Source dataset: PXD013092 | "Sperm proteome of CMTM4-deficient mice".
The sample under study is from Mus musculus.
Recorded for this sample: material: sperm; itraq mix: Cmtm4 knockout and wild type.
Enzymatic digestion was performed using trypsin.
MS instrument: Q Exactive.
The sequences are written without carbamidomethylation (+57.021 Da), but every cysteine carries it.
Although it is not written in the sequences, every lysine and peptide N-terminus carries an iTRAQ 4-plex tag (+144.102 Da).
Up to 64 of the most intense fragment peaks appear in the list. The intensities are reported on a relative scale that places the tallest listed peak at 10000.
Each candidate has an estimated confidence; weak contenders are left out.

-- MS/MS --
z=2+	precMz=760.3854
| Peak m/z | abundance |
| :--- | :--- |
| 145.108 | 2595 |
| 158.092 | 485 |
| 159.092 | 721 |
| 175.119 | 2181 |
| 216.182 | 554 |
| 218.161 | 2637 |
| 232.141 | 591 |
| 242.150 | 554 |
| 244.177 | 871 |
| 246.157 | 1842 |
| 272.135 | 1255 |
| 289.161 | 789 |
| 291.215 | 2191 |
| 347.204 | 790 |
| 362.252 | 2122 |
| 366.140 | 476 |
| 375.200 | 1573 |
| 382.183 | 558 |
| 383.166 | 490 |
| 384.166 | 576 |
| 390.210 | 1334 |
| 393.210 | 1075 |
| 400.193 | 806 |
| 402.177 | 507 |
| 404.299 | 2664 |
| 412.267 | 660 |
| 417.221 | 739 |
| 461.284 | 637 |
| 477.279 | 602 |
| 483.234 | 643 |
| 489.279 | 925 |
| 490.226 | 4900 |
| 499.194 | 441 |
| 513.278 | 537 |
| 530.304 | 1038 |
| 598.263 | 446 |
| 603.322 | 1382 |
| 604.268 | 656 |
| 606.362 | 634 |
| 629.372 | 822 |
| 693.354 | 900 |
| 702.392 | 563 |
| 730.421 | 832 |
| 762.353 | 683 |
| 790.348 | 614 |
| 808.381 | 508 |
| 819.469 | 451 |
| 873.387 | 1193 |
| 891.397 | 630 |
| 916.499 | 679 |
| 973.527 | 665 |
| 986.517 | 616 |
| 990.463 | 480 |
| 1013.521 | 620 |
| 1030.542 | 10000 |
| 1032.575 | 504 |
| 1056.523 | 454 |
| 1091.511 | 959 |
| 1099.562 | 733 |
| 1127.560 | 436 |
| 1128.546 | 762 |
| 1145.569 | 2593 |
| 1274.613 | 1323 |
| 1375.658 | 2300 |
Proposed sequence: TEN[Deamidated]GGWTVIQNR
ID confidence: 0.99
Formula: C62[13C]3H102N19[15N]O22; Mass error: +0.9 ppm; Bonds covered: 11 of 11; Taxon: Mus musculus; Measured neutral mass: 1518.756 Da; Residues whose order the peaks leave open: none
Annotated peaks: 1030.542 y(9) | 490.226 b(3) | 218.161 a(1) | 145.108 whole tag | 1145.569 y(10) | 175.119 y(1) | 246.157 b(1) | 375.200 b(2) | 1274.613 y(11) | 272.135 y(2)-NH3 | 873.387 b(7)-H2O | 530.304 y(4) | 730.421 y(6) | 629.372 y(5) | 400.193 y(3)-NH3 | 347.204 a(2) | 289.161 y(2) | 1128.546 y(10)-NH3 | 417.221 y(3) | 159.092 imm(W) | 762.353 a(6) | 916.499 y(7) | 973.527 y(8) | 604.268 b(5) | 891.397 b(7) | 1013.521 y(9)-NH3 | 790.348 b(6) | 242.150 int. IQ | 513.278 y(4)-NH3 | 402.177 int. GGWT | 158.092 y(1)-NH3 | 990.463 b(8) | 1127.560 y(10)-H2O